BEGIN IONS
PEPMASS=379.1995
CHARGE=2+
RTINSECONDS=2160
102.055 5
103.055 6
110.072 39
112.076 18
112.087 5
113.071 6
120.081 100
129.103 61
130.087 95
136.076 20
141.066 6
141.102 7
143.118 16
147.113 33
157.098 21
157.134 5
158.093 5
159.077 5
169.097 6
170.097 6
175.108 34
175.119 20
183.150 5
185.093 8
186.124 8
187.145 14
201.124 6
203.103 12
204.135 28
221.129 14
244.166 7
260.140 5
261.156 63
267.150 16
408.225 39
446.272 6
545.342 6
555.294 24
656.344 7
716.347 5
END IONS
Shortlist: {"TTFFGGK": 0.99}
Modified residues: none | Molecular formula: C36H52N8O10 | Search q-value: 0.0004 | Source protein: Glutathione S-transferase omega (GSTO1, A0A5F5PNA8) | Organism: Equus caballus
Peak identities: 120.08 -> imm. F, 130.09 -> y1-NH3, 261.16 -> y3, 129.10 -> y1-H2O, 408.23 -> y4, 175.11 -> a2, 147.11 -> y1, 204.14 -> y2, 555.29 -> y5, 203.10 -> b2, 186.12 -> y2-H2O, 185.09 -> b2-H2O, 656.34 -> y6

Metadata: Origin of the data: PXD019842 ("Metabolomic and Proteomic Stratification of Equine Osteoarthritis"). Sample: Equus caballus. Sample conditions: material: synovial fluid; extract: ProteoMiner depleted. The proteins were cleaved with trypsin. Instrument used: Q Exactive.